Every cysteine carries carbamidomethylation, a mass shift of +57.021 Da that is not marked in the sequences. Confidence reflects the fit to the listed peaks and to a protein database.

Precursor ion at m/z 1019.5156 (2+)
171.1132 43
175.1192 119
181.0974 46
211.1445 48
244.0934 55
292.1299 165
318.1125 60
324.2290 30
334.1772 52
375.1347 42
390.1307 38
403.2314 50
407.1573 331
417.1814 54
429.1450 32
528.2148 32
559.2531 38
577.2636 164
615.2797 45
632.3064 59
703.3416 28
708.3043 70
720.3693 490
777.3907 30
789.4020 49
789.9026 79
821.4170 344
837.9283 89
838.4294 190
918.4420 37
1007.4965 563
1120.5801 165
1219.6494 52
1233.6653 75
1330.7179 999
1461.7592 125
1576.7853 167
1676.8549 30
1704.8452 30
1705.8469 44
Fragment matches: 175.1192 (y1 +R); 403.2314 (y3 +LD); 720.3693 (y6 +PGY); 821.4170 (y7 +T); 1007.4965 (y8 +W); 1120.5801 (y9 +I); 1233.6653 (y10 +L); 1330.7179 (y11 +P); 1461.7592 (y12 +M); 1576.7853 (y13 +D); 1704.8452 (y14 +Q); 171.1132 (b2 +AV); 334.1772 (b3 +Y); 577.2636 (b5 +QD); 708.3043 (b6 +M); 918.4420 (b8 +PL); 703.3416 (y6-NH3); 559.2531 (b5-H2O); 211.1445 (PL internal); 244.0934 (QD internal); 292.1299 (YQ internal); 324.2290 (PLI internal); 375.1347 (QDM internal); 407.1573 (YQD internal); 1705.8469 (y14+i)
Suggested sequence: AVYQDMPLIWTPGYLDR [firm]
Chemical formula: C95H140N22O26S
Monoisotopic mass: 2037.0030 Da
Error: +6.7 ppm
Source protein: Small ribosomal subunit protein mS27 (Mrps27, G3HIT8)
Protein positions: 242-258
Taxon: Cricetulus griseus
Measured neutral mass: 2037.017 Da

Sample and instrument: The analysed material came from Cricetulus griseus. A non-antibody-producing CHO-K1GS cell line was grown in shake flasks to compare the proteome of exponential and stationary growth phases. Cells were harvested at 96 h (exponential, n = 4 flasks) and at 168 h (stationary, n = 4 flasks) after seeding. The sample: strain: CHO-K1GS (non-antibody producing); material: cell pellet; medium: CD FortiCHO with 4 mM L-glutamine; treatment: cycloheximide before harvest; dose: 100 µg/ml for 5 min; time: 96 h (exponential phase). The protein sample was treated with trypsin for digestion. The fragmentation method was HCD, and the measurements were made on Orbitrap Eclipse.